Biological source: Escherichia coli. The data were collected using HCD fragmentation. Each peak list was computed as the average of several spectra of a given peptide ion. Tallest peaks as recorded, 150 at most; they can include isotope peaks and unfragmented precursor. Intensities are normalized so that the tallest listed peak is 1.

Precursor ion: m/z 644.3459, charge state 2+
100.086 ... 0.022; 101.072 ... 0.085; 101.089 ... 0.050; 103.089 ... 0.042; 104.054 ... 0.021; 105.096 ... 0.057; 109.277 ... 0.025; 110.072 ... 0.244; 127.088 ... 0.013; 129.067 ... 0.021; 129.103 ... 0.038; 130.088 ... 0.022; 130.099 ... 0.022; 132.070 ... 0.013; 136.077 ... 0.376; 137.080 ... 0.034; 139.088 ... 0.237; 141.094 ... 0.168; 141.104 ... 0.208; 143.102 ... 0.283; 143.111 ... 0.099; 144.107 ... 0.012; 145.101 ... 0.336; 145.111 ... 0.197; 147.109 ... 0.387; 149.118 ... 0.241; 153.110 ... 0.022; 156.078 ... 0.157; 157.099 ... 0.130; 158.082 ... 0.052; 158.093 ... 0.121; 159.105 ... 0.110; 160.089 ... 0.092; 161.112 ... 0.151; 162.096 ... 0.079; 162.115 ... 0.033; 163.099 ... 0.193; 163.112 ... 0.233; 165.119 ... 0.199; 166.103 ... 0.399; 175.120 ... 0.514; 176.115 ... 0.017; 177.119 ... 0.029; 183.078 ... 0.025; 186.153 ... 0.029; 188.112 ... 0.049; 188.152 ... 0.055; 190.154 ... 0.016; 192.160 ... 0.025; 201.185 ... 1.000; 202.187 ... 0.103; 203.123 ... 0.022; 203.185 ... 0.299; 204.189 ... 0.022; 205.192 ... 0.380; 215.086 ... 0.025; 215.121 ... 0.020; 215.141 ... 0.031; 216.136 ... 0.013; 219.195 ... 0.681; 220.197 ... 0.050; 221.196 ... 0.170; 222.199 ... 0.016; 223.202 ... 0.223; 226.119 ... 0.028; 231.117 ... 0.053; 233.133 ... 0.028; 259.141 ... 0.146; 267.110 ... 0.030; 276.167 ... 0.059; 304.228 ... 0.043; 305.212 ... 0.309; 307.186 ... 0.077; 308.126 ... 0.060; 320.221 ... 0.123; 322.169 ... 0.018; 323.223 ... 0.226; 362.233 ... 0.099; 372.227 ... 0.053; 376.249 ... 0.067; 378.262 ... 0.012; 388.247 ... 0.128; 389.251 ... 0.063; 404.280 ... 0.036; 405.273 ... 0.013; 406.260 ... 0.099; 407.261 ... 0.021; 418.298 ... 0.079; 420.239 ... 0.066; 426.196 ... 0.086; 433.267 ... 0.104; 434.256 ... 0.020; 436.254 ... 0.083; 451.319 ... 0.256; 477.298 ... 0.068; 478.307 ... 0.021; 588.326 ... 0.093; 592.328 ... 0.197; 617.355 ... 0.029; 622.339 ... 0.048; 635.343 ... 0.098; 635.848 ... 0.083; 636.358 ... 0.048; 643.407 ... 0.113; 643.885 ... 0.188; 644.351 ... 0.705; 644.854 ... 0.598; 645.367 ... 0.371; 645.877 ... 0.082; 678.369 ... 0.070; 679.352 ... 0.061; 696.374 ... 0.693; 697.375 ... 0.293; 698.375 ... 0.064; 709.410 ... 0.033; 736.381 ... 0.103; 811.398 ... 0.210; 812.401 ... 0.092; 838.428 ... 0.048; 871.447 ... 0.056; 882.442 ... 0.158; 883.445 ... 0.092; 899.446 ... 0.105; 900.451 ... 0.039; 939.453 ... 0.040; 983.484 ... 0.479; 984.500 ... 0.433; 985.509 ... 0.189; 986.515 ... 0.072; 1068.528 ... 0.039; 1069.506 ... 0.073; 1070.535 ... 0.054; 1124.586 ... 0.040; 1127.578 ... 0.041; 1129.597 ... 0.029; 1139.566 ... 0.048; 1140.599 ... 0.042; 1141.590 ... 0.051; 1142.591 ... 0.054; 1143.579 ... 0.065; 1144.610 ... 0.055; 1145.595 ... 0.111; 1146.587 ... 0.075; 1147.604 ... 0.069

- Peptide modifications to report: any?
  Yes. Mods: an iTRAQ 8-plex tag on the N-terminus and deamidation on N3.

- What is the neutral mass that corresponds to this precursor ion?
  In daltons, 1286.677, from (m/z − 1.00728) × 2.

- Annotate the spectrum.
  136.077,imm Y
137.080,imm Y isotope
158.093,y(1)-NH3+
175.120,y(1)+
259.141,y(2)-NH3+
276.167,y(2)+
305.212,whole tag
308.126,internal SGY
372.227,y(3)-NH3+
378.262,a(1)+
406.260,b(1)+
407.261,b(1)+ isotope
477.298,b(2)+
478.307,b(2)+ isotope
592.328,b(3)+
635.343,precursor-H2O++
635.848,precursor-H2O++ isotope
636.358,precursor-H2O++ 2nd isotope
644.351,precursor++
644.854,precursor++ isotope
645.367,precursor++ 2nd isotope
645.877,precursor++ 3rd isotope
678.369,y(6)-H2O+
679.352,b(4)+
696.374,y(6)+
697.375,y(6)+ isotope
698.375,y(6)+ 2nd isotope
736.381,b(5)+
811.398,y(7)+
812.401,y(7)+ isotope
871.447,a(6)+
882.442,y(8)+
883.445,y(8)+ isotope
899.446,b(6)+
900.451,b(6)+ isotope

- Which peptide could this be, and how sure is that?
  [iTRAQ8plex]-TAN[Deamidated]SGYLTR
Estimated confidence: 0.99

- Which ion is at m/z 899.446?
  The peak at m/z 899.446 comes from b(6)+, that is, the first 6 residues (TANSGY), charge 1+.

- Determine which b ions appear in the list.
  b1, b2, b3, b4, b5 and b6.